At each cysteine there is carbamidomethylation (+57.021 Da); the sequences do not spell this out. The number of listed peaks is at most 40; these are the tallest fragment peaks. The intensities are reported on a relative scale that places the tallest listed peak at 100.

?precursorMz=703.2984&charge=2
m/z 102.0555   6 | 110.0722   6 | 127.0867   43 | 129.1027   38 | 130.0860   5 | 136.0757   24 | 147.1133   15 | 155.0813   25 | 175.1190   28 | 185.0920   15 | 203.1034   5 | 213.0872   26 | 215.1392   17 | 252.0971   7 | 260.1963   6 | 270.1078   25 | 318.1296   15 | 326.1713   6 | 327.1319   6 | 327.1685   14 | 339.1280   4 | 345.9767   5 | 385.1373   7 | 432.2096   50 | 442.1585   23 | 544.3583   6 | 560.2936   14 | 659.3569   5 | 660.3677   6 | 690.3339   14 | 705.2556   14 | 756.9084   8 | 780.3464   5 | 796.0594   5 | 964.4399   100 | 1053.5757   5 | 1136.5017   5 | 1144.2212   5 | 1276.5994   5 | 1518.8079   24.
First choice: GPDGDPSSCGTDLK (0.99)
Mods: only the fixed ones
Molecular formula: C55H88N16O25S
Monoisotopic mass: 1404.5827 Da
Error: -0.3 ppm
Explained intensity: 54%
Bond coverage: 7 of 13
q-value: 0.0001
Protein's organism: Homo sapiens
Precursor neutral mass: 1404.582 Da
Matched peaks: a2 = 127.0867 | y1-H2O = 129.1027 | y1-NH3 = 130.0860 | y1 = 147.1133 | b2 = 155.0813 | int(PS) = 185.0920 | int(PD) = 213.0872 | b3-H2O = 252.0971 | y2 = 260.1963 | b3 = 270.1078 | b4 = 327.1319 | int(PDGD) = 385.1373 | b5 = 442.1585 | y7 = 780.3464 | y9 = 964.4399 | y11 = 1136.5017

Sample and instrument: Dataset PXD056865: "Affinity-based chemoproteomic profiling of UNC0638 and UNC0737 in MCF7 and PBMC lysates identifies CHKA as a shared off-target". The specimen is from Homo sapiens. The sample: strain: MCF7; material: whole cell lysate; extract: affinity pull-down on immobilised UNC0965 (biotinylated UNC0638). Protein digestion was performed with trypsin. Analysis was carried out on Q Exactive. Fragment peaks have been charge-reduced to 1+ wherever their charge could be determined.